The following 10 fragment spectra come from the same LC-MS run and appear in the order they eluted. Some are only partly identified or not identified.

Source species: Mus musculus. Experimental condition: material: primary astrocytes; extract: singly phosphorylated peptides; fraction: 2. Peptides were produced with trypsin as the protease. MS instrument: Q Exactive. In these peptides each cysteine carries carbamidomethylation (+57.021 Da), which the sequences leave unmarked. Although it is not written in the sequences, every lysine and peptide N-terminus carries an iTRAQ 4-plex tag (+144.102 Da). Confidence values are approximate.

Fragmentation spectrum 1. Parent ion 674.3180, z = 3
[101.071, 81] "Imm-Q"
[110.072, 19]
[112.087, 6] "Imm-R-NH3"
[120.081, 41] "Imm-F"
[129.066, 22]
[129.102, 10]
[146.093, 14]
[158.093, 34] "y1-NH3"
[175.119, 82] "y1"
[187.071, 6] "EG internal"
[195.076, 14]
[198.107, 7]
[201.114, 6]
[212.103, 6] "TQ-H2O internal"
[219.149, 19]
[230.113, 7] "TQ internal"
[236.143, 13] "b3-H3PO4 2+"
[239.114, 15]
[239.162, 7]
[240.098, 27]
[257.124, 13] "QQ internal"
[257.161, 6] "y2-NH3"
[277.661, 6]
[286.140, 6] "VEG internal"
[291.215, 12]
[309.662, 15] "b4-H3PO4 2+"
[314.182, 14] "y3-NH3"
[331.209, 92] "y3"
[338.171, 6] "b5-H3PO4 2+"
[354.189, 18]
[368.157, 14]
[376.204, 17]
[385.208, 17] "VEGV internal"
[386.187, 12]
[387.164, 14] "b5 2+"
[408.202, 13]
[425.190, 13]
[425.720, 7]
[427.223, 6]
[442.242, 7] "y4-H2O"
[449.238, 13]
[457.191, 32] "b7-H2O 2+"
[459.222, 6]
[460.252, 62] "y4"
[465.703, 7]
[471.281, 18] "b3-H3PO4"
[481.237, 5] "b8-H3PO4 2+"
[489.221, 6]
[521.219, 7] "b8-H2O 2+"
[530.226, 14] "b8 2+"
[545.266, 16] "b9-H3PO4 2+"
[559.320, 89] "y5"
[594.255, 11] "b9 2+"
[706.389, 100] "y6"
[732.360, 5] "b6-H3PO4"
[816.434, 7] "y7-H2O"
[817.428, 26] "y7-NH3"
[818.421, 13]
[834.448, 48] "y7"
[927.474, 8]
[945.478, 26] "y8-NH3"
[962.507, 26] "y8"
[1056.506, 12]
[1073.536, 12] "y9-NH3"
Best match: RTS[Phospho]M[Oxidation]GGTQQQFVEGVR
P(correct): 75%
Alternatives: RT[Phospho]SM[Oxidation]GGTQQQFVEGVR, probability 20%
Same sequence; the site is what is uncertain.

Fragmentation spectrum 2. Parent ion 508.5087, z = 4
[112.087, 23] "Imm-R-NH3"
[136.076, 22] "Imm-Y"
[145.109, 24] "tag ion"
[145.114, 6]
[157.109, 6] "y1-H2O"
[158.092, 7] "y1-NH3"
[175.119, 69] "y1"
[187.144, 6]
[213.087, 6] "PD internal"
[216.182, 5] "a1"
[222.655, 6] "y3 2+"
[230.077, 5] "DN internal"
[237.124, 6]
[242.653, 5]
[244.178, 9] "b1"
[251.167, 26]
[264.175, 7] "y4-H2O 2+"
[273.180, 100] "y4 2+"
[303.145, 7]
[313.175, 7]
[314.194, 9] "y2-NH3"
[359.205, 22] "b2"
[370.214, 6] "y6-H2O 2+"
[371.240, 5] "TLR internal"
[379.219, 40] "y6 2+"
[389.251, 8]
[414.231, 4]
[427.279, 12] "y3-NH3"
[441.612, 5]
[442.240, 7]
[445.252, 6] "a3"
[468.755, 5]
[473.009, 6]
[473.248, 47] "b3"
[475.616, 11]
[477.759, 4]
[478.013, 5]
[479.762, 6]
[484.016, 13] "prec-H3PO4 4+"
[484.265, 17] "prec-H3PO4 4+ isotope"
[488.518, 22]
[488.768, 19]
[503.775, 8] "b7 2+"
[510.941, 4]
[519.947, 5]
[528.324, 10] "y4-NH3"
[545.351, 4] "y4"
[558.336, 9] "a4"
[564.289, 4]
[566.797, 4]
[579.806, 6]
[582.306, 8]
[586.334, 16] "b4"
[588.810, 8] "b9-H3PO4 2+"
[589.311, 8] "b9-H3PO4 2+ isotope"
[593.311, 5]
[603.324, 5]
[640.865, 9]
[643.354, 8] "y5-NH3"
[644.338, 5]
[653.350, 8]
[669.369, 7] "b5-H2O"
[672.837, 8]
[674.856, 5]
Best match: VDNLTYRTS[Phospho]PDTLRR
P(correct): 90%
Alternatives: VDNLTYRT[Phospho]SPDTLRR, probability 5%
Same sequence; the site is what is uncertain.
Explained intensity: 69% | Backbone bonds with an ion: 9 of 14 | Stretches of unproven order: T5-R7, T8-S9, P10-D11, L13-R14

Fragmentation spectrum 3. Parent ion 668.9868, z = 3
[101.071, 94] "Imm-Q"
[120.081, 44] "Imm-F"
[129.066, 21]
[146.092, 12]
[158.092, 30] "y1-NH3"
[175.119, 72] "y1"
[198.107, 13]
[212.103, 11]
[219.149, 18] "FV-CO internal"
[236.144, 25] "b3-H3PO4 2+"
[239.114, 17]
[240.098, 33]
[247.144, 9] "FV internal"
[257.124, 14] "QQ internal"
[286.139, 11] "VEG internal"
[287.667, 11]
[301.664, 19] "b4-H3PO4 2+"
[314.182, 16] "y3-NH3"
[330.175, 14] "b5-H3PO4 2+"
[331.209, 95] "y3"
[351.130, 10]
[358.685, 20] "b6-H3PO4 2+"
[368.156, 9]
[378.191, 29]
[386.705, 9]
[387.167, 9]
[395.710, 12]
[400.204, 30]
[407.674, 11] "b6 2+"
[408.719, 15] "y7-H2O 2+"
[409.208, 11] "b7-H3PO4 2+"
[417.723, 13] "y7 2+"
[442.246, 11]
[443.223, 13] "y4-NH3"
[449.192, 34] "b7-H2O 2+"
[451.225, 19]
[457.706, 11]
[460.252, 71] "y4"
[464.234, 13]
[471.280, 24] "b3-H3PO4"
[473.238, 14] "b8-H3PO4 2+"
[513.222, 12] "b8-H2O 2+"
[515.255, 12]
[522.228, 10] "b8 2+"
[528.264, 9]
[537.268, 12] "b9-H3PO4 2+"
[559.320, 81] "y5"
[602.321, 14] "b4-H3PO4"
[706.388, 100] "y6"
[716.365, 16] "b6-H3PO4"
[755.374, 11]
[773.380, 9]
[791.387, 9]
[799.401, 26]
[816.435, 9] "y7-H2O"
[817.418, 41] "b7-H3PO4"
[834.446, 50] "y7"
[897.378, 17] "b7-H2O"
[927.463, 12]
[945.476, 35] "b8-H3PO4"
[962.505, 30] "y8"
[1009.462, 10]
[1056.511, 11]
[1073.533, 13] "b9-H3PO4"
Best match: RTS[Phospho]MGGTQQQFVEGVR
P(correct): 75%
Alternatives: RT[Phospho]SMGGTQQQFVEGVR, probability 25%
Same sequence; the site is what is uncertain.

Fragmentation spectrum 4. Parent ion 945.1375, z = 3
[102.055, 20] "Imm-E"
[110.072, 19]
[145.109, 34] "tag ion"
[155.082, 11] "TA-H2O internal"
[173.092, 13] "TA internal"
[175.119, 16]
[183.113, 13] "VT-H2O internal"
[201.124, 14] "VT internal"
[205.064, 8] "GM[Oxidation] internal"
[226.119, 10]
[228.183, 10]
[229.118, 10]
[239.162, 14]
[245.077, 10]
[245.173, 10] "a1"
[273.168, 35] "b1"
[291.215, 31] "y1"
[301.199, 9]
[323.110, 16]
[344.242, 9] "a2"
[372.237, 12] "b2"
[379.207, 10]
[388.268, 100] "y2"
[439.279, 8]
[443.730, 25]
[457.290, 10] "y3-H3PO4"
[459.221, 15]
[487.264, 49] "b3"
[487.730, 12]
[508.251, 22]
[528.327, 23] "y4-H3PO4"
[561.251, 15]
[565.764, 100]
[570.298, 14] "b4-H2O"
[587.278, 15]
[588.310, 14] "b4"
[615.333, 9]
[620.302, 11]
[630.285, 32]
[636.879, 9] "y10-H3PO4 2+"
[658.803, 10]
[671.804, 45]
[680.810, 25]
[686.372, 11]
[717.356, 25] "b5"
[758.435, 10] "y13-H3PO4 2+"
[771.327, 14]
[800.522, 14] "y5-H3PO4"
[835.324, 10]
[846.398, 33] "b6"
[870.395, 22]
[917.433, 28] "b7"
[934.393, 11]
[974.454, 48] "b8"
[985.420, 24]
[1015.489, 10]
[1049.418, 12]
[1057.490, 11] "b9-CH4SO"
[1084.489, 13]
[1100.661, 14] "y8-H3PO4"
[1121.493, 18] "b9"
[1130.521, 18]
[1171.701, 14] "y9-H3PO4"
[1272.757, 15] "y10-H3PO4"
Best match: QVDTEEAGM[Oxidation]VTAATASNVKAS[Phospho]PK
P(correct): 99%
Explained intensity: 52% | Backbone bonds with an ion: 11 of 22 | Stretches of unproven order: V10-S21

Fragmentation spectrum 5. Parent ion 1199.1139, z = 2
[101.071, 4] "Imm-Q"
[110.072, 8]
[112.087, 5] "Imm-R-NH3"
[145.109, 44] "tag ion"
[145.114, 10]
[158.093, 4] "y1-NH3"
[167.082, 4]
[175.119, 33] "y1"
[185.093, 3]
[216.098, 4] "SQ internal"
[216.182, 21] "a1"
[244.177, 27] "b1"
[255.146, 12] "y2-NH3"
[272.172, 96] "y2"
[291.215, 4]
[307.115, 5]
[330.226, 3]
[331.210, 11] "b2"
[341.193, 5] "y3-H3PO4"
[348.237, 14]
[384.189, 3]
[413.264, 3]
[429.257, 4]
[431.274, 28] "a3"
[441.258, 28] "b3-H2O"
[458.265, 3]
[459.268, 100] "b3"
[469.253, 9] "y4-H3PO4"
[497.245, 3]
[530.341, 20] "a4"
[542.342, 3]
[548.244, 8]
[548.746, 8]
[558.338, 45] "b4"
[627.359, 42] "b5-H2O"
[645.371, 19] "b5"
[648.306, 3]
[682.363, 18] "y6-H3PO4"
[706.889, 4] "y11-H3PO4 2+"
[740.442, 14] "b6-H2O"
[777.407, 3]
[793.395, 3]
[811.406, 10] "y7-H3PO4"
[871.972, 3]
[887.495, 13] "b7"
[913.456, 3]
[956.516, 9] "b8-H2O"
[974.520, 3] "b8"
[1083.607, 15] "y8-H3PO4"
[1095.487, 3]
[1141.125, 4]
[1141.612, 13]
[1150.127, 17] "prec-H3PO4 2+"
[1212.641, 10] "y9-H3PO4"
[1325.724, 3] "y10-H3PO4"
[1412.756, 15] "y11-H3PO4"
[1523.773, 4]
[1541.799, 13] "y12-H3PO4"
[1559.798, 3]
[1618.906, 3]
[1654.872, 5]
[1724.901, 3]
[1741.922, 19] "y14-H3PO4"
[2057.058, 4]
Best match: VSQVSLESLEKENVQS[Phospho]PR
P(correct): 99%
Explained intensity: 83% | Backbone bonds with an ion: 9 of 17 | Stretches of unproven order: L6-E7, L9-S16

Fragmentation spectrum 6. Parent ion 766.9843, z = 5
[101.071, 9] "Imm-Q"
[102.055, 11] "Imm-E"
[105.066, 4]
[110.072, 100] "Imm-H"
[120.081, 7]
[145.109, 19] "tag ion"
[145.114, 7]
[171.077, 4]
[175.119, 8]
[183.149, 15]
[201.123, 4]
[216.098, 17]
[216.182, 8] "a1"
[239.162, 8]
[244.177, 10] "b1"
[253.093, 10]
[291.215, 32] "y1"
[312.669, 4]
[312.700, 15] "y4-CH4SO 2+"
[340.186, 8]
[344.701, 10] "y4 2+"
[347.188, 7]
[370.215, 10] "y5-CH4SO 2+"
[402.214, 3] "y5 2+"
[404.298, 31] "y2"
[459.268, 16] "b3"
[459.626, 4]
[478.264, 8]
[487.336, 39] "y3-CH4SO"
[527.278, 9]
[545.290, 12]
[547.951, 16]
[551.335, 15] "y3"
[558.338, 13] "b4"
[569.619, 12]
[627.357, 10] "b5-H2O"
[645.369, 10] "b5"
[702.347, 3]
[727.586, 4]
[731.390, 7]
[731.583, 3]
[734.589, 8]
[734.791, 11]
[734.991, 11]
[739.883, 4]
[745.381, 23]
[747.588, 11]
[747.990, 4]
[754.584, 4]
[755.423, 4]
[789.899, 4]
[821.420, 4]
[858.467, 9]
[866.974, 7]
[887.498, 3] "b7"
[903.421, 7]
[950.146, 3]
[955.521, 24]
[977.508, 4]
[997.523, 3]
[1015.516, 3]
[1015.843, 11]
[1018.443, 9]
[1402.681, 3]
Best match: VSQVSLESLEKENVQS[Phospho]PRYLEEDDHM[Oxidation]IK
P(correct): 60%
Alternatives: VSQVSLES[Phospho]LEKENVQSPRYLEEDDHM[Oxidation]IK, probability 20%; VSQVSLESLEKENVQSPRY[Phospho]LEEDDHM[Oxidation]IK, probability 5%
Same sequence; the site is what is uncertain.

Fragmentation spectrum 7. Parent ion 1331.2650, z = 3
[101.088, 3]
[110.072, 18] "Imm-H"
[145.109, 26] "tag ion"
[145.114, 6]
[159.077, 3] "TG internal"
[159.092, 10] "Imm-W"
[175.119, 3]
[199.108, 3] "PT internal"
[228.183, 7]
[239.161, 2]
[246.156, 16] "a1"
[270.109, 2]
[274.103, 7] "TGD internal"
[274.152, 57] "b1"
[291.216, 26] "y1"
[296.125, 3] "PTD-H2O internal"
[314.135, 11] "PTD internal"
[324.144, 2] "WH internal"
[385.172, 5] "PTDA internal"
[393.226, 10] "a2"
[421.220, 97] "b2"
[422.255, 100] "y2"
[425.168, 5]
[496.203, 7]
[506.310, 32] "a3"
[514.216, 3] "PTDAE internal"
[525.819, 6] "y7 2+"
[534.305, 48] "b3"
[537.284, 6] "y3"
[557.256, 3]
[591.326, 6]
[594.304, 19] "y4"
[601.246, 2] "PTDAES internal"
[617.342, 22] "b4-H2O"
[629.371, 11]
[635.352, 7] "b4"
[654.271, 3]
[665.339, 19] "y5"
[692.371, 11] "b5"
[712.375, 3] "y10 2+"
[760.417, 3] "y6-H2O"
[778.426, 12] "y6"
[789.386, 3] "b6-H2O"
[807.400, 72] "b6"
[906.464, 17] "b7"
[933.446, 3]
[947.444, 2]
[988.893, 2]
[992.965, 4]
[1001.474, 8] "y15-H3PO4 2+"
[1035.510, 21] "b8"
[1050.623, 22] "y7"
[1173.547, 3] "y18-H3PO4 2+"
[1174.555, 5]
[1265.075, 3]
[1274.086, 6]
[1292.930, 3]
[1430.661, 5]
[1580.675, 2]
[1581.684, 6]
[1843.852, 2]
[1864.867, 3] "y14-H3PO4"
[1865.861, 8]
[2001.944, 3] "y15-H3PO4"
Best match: EFITGDVEPTDAESAWHS[Phospho]ENEEEDKLAGDMK
P(correct): 95%
Explained intensity: 87% | Backbone bonds with an ion: 16 of 30 | Stretches of unproven order: P9-E21, E22-D24

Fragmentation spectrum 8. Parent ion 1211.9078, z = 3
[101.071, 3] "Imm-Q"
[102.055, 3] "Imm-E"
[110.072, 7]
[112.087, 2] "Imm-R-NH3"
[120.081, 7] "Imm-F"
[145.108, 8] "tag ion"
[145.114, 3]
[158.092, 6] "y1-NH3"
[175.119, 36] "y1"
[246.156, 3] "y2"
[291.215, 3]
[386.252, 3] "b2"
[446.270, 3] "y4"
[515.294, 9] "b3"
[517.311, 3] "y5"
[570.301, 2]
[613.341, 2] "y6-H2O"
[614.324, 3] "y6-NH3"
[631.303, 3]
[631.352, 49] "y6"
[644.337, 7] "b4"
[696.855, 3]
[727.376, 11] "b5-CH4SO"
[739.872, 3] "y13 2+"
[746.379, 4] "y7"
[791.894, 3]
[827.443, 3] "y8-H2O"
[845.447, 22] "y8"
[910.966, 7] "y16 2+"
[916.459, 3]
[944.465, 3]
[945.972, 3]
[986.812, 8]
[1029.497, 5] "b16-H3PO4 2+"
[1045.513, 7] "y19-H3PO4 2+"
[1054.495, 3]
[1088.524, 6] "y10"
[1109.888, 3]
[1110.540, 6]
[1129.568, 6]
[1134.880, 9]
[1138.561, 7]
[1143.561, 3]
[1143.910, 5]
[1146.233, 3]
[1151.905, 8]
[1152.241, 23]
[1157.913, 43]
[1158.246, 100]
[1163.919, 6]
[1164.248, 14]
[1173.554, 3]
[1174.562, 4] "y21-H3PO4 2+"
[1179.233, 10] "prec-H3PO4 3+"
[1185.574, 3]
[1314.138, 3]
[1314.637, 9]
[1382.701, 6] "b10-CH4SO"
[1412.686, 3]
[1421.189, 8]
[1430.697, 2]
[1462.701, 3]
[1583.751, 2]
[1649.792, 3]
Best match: LQEEM[Oxidation]LQREEAES[Phospho]TLQSFRQDVDNASLAR
P(correct): 95%
Explained intensity: 42% | Backbone bonds with an ion: 13 of 28 | Stretches of unproven order: L1-Q2, M5-S13, T14-Q16, S17-R19, Q20-D21, S26-L27

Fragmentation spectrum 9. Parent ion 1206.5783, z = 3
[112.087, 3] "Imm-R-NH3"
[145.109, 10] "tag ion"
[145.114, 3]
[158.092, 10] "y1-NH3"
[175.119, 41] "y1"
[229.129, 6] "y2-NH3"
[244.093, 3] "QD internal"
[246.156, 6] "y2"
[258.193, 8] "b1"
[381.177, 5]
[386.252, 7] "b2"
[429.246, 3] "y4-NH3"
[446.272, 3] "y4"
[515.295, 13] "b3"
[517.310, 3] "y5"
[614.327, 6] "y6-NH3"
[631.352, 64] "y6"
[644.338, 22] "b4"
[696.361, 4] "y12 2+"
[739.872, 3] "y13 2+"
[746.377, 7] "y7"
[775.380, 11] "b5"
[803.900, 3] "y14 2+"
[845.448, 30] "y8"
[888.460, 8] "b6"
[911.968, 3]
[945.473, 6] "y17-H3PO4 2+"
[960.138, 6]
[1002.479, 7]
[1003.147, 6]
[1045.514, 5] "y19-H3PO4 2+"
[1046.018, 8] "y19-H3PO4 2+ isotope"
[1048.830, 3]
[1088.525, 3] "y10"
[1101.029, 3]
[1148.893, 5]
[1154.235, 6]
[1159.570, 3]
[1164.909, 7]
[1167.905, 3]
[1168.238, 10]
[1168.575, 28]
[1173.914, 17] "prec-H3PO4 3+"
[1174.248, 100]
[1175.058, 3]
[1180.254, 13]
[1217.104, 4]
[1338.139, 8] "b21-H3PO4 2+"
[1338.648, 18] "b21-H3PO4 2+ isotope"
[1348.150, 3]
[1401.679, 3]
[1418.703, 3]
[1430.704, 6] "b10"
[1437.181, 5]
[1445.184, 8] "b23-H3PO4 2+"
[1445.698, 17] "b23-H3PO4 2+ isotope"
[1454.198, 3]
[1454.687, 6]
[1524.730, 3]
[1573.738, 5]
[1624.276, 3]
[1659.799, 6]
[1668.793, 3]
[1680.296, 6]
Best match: LQEEMLQREEAES[Phospho]TLQSFRQDVDNASLAR
P(correct): 60%
Alternatives: LQEEMLQREEAEST[Phospho]LQSFRQDVDNASLAR, probability 35%
Same sequence; the site is what is uncertain.

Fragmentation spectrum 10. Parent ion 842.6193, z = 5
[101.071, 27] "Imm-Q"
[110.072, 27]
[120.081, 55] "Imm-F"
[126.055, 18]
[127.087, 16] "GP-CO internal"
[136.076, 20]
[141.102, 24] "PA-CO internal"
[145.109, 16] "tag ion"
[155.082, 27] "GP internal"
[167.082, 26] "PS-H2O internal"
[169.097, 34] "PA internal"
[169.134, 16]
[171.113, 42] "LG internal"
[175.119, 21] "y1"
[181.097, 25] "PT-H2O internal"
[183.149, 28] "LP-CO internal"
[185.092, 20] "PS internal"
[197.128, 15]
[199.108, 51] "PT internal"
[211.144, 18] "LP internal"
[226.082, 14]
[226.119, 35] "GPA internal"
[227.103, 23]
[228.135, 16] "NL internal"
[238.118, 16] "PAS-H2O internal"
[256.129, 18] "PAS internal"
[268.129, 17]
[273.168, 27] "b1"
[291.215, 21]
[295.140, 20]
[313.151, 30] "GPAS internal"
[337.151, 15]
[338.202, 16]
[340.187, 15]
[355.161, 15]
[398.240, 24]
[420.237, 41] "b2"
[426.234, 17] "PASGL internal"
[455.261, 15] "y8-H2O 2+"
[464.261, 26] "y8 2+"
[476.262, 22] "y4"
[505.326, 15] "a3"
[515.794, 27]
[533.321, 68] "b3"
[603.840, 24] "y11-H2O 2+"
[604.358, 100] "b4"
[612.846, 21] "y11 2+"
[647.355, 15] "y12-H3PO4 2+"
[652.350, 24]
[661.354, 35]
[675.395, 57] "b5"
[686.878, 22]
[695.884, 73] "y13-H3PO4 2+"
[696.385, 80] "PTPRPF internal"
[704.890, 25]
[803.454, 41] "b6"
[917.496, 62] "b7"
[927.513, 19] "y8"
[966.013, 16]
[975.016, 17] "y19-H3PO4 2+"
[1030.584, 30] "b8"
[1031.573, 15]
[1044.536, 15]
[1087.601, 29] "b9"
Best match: QFIAAQNLGPASGLPTPTSS[Phospho]PSSSSLPS[Phospho]PLSPTPRPFGR
P(correct): 25%
Alternatives: QFIAAQNLGPASGLPTPTSS[Phospho]PSSSSLPSPLS[Phospho]PTPRPFGR, probability 10%; QFIAAQNLGPASGLPT[Phospho]PTSSPSSSSLPS[Phospho]PLSPTPRPFGR, probability 10%; QFIAAQNLGPAS[Phospho]GLPTPTSSPSSSSLPS[Phospho]PLSPTPRPFGR, probability 10%; another sequence or form, probability 45%
Same sequence; the site is what is uncertain.